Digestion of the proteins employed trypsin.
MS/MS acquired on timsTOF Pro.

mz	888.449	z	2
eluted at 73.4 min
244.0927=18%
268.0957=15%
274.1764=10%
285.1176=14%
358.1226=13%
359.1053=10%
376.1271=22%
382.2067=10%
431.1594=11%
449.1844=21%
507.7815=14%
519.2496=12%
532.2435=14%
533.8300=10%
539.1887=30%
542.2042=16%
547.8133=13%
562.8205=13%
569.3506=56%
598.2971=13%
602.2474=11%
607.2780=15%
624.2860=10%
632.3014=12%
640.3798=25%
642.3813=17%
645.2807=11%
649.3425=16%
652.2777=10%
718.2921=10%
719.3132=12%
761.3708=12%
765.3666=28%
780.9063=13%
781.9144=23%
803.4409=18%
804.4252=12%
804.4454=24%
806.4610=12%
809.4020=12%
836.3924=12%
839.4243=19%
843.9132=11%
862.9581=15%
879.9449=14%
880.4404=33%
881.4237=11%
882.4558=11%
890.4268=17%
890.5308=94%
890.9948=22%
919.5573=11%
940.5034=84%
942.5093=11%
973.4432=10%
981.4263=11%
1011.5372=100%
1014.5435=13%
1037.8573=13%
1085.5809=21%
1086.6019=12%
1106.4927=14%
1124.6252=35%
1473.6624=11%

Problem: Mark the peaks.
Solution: y5 569.35 | y6 640.38 | y7 803.44 | y8 940.50 | y9 1011.54 | y10 1124.63 | y10 2+ 562.82 | y13 2+ 780.91 | b3 376.13 | b4 539.19 | b5 652.28 | b6 765.37 | b7 836.39 | b8 973.44 | b3-H2O 358.12 | b3-NH3 359.11 | a5 624.29 | parent-NH3 2+ 879.94

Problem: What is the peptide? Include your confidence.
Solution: TNC[+57.0215]YILAHYAPSIPR
Conf.: 99%

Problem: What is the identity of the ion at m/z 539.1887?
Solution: Ion: b4. m/z: 539.1887. Corresponds to the first 4 residues (TNCY), charge 1+.